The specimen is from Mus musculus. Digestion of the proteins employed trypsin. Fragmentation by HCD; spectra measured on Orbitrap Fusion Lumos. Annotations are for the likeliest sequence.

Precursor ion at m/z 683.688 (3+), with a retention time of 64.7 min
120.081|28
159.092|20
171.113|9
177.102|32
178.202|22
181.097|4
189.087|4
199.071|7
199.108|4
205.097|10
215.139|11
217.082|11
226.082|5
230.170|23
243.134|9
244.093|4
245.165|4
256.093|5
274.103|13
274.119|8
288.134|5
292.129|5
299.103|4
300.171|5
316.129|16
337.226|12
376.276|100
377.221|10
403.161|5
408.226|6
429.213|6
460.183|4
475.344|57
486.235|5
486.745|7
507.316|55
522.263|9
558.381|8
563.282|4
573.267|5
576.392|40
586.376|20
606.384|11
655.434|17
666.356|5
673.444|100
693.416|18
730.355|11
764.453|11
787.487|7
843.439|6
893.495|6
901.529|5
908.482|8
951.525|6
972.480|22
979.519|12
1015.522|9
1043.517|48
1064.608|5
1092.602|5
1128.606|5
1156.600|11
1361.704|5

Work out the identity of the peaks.
120.081  imm F
159.092  imm W
171.113  internal-GL
177.102  a(2)
181.097  internal-PT-H2O
189.087  internal-SE-CO
199.071  internal-SE-H2O
199.108  internal-PT
205.097  b(2)
215.139  internal-EI-CO
217.082  internal-SE
226.082  internal-EN-H2O
230.170  cleaved tag
243.134  internal-EI
244.093  internal-EN
256.093  internal-SEG-H2O
274.103  internal-SEG
274.119  b(3)-H2O
288.134  internal-WE-CO
292.129  b(3)
300.171  internal-LW
316.129  internal-WE
337.226  y(4)(2+)
376.276  y(1)
403.161  b(4)-H2O
429.213  internal-LWE
460.183  b(5)-H2O
475.344  y(2)
486.235  internal-EGLW
558.381  y(3)-H2O
573.267  b(6)-H2O
576.392  y(3)
655.434  y(4)-H2O
673.444  y(4)
787.487  y(5)
901.529  y(6)

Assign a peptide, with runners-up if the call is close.
GFSEGLWEIENNPTVK[TMT6plex]
Chance of being right: 99%

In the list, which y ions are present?
y1, y2, y3, y4, y5 and y6.